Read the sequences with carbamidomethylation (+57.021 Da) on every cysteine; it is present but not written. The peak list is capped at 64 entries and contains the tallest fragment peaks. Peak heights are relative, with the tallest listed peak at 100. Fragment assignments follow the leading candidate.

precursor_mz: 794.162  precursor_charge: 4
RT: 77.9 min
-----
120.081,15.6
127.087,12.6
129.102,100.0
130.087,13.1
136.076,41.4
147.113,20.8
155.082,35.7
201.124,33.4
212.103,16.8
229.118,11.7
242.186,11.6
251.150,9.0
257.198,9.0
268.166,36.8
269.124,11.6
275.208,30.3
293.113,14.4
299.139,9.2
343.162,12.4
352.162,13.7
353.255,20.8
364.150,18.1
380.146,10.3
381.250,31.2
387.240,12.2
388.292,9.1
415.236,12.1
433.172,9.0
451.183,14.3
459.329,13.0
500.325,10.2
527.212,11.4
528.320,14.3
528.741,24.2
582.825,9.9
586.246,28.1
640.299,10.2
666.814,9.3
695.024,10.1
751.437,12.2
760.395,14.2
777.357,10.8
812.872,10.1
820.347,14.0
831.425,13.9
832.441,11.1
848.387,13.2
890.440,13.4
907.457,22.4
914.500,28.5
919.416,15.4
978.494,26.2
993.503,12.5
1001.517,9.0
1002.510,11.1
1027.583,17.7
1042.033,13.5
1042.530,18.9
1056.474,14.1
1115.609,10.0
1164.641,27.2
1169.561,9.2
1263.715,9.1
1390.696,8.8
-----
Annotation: 147.113 is y1, 275.208 is y2, 388.292 is y3, 459.329 is y4, 751.437 is y6, 251.150 is y6+++, 914.500 is y7, 1027.583 is y8, 1164.641 is y9, 582.825 is y9++, 1263.715 is y10, 993.503 is y18++, 1042.033 is y19++, 695.024 is y19+++, 415.236 is b4, 528.320 is b5, 907.457 is b8, 978.494 is b9, 129.102 is y1-H2O, 130.087 is y1-NH3, 257.198 is y2-H2O, 387.240 is a4, 500.325 is a5, 212.103 is internal-PGG, 268.166 is internal-PGL, 269.124 is internal-PGGG, 364.150 is internal-YEA, 380.146 is internal-SYE, 381.250 is internal-PGLI, 451.183 is internal-SYEA, 527.212 is internal-YYEA, 120.081 is immonium F, 136.076 is immonium Y, 1042.530 is y19++ isotope
Hits: {"FPGLISYEALPGGGTTDYAVHIYYEALKK": "very high, 99%"}
Explained intensity: 61%
Cleavages seen: 15 of 28
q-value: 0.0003
From protein: NAD-dependent epimerase/dehydratase domain-containing protein (TDE_2401, Q73JL7)

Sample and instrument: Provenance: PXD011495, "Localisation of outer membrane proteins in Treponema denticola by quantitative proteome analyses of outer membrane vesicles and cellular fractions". Organism: Treponema denticola ATCC 35405. Label-free proteomics of Treponema denticola outer membrane vesicles and cellular fractions to localise outer membrane proteins and lipoproteins. Whole cell samples are compared with other fractions across replicates. Protease used: trypsin. For these measurements the instrument was Q Exactive and fragmentation was done by HCD.